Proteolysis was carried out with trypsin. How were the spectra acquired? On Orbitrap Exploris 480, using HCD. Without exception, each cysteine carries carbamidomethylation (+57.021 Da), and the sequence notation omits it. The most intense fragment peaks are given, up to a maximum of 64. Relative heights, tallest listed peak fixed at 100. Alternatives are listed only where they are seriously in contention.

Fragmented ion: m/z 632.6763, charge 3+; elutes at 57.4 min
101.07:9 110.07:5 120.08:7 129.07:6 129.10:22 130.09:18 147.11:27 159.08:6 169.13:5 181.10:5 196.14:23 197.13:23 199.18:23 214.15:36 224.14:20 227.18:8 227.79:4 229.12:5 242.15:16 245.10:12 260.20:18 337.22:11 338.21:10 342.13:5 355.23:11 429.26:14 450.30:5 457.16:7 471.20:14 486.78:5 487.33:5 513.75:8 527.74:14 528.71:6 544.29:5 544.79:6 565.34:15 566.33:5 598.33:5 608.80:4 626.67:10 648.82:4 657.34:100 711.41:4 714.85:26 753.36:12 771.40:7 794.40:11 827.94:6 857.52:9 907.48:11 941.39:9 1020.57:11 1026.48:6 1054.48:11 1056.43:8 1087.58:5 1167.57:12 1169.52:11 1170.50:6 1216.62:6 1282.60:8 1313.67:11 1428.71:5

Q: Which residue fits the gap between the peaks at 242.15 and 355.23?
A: Observed 113.08, residue mass 113.08, matched to leucine or isoleucine (L/I).

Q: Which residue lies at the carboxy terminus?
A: It is lysine (K).

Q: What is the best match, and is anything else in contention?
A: QLLIDPEDDVRDNILK 0.99

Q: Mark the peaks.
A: 657.34 (y11^2) | 214.15 (a2) | 147.11 (y1) | 714.85 (y12^2) | 199.18 (int(LL-CO)) | 129.10 (y1-H2O) | 224.14 (b2-H2O) | 260.20 (y2) | 130.09 (y1-NH3) | 242.15 (b2) | 565.34 (b5-H2O) | 429.26 (y7^2) | 753.36 (b13-H2O^2) | 1313.67 (y11) | 355.23 (b3) | 337.22 (b3-H2O) | 338.21 (b3-NH3) | 626.67 (p-H2O^3) | 857.52 (y7) | 101.07 (a1) | 227.18 (int(LL)) | 771.40 (y13^2) | 457.16 (int(DPED)) | 1216.62 (y10) | 544.79 (y9^2 isotope) | 827.94 (y14^2) | 486.78 (y8^2) | 544.29 (y9^2) | 229.12 (int(ID)) | 450.30 (b4-H2O) | 487.33 (y4) | 1087.58 (y9) | 342.13 (int(DPE)) | 648.82 (y11-NH3^2)

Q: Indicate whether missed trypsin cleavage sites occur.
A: 1, on the C-terminal side of R11.